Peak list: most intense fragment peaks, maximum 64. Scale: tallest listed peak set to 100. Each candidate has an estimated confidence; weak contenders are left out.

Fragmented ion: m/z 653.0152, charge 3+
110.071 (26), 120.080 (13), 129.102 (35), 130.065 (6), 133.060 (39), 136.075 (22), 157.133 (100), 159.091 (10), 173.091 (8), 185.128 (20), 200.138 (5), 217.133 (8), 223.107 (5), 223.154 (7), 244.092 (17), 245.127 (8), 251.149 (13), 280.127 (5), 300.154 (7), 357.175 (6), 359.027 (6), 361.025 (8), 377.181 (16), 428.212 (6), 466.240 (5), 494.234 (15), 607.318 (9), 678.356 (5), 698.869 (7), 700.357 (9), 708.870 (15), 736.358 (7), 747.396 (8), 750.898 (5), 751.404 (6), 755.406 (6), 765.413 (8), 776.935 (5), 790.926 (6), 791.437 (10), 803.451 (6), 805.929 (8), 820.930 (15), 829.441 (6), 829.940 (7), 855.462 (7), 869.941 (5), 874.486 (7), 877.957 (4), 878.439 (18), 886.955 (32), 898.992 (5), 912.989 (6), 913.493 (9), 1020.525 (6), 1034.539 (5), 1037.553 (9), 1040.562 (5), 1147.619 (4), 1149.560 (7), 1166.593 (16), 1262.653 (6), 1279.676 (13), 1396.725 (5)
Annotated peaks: 157.13 a2 | 133.06 y1 | 886.96 y15(2+) | 110.07 imm. H | 136.08 imm. Y | 185.13 b2 | 878.44 y15-NH3(2+) | 244.09 DQ internal | 1166.59 y10 | 377.18 y3 | 494.23 DQLH internal | 708.87 y12(2+) | 820.93 y14-NH3(2+) | 120.08 imm. F | 1279.68 y11 | 251.15 LH internal | 791.44 b7 | 1037.55 y9 | 700.36 y12-NH3(2+) | 913.49 b16(2+) 13C | 765.41 y13(2+) | 245.13 PF internal | 217.13 PF-CO internal | 874.49 y8 | 829.94 y14(2+) 13C | 223.15 LH-CO internal | 1149.56 y10-NH3 | 300.15 b3 | 1262.65 y11-NH3 | 755.41 b13(2+) | 1020.53 y9-NH3 | 912.99 b16(2+) | 790.93 b14(2+) | 829.44 y14(2+) | 357.18 IDQ internal | 803.45 y7 | 428.21 b4 | 678.36 b6 | 200.14 AK internal | 280.13 y2 | 877.96 y15-H2O(2+)
Suggested sequence: AIDQLHLEYAKRAAPFN
ID confidence: 99%
Calculated monoisotopic mass: 1956.0217 Da
Intensity explained: 76%
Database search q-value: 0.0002
Taxon: Homo sapiens
Observed mass: 1956.024 Da
Order not shown by the fragments: A1-I2, K11-A13

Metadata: Sample species: Homo sapiens. Conditions of this sample: material: tumor tissue; clinical group: clear cell renal cell carcinoma; extract: HLA class II peptides (Tü39 and L243 immunoprecipitation). The experiment did not involve protease digestion of the sample. Tandem mass spectra were obtained on LTQ Orbitrap by means of HCD fragmentation.